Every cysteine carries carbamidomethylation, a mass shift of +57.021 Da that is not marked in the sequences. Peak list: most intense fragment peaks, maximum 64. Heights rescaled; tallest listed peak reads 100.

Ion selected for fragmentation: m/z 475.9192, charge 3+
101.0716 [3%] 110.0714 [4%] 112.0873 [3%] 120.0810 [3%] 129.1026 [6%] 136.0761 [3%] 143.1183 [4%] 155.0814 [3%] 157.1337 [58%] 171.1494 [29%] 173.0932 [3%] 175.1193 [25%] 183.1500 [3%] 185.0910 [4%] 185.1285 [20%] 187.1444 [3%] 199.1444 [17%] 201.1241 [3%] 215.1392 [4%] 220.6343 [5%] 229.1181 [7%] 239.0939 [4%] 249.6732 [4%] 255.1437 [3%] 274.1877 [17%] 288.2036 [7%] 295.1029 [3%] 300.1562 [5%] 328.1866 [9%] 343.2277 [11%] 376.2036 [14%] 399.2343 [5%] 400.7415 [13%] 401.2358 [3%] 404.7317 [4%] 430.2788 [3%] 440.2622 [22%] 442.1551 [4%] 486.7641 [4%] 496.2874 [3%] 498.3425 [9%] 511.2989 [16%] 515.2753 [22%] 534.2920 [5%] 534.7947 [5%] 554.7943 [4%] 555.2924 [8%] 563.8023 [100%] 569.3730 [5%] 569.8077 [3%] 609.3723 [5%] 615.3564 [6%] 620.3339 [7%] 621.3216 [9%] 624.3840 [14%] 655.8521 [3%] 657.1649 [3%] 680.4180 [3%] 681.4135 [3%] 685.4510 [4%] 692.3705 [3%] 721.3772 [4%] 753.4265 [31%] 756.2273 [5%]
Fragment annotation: 175.1193 = y1 +R; 685.4510 = y6; 343.2277 = y6++; 400.7415 = y7++ +D; 486.7641 = y9++ +GD; 515.2753 = y10++ +G; 563.8023 = y11++ +P; 376.2036 = y11+++; 621.3216 = y12++ +D; 185.1285 = b2 +AI; 300.1562 = b3 +D; 554.7943 = y11-H2O++; 555.2924 = y11-NH3++; 157.1337 = a2; 155.0814 = int. PG; 201.1241 = int. ID-CO; 229.1181 = int. ID; 442.1551 = int. PGGDD; 112.0873 = imm(R-NH3)
Interpretation: AIDPGGDDVALARR
Match probability: 99%
Error: -1.0 ppm; Intensity explained: 51%; Backbone bonds with an ion: 7 of 13; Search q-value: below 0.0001; Measured neutral mass: 1424.736 Da; Residues the ladder does not order: A1-I2, G6-D7, V9-R13
Probably co-isolated: VVEIAPAPR (2+, m/z 476.28): 199.1444 = b2; 328.1866 = b3; 440.2622 = y4; 511.2989 = y5; 624.3840 = y6; 753.4265 = y7

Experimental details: Material from Frankia alni ACN14a was analysed. Sample conditions: strain: ACN14a. The proteins had been digested by trypsin. Mass spectrometer: Q Exactive.